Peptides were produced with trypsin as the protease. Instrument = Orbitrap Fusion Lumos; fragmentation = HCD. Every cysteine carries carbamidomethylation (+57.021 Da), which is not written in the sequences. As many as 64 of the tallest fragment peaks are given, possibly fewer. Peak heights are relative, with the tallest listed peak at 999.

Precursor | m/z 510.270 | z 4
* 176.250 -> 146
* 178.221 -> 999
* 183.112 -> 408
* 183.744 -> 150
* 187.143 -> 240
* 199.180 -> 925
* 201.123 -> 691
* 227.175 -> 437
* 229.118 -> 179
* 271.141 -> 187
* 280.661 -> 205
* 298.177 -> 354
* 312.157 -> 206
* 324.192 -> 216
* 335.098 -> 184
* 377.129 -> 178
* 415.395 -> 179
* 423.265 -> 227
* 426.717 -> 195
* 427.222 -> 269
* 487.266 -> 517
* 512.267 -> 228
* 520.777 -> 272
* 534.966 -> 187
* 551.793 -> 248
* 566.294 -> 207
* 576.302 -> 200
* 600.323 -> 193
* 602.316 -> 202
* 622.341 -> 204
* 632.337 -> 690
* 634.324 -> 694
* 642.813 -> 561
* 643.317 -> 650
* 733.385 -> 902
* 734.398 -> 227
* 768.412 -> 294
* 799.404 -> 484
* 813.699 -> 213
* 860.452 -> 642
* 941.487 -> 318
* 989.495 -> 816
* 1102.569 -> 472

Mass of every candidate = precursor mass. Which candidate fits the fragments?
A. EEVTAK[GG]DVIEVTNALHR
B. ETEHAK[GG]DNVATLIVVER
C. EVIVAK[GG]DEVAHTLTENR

C. The b and y ions that match come to 0 for A, 0 for B and 8 for C.

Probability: 99%
Marked peaks:
- 201.123: a2
- 229.118: b2
- 324.192: b3-H2O
- 423.265: b4-H2O
- 426.717: y7-H2O^2+
- 512.267: y9-NH3^2+
- 520.777: y9^2+
- 566.294: y14^3+
- 576.302: b10-NH3^2+
- 632.337: y5
- 642.813: y11^2+
- 643.317: y11^2+ isotope
- 733.385: y6
- 799.404: y13^2+
- 941.487: y8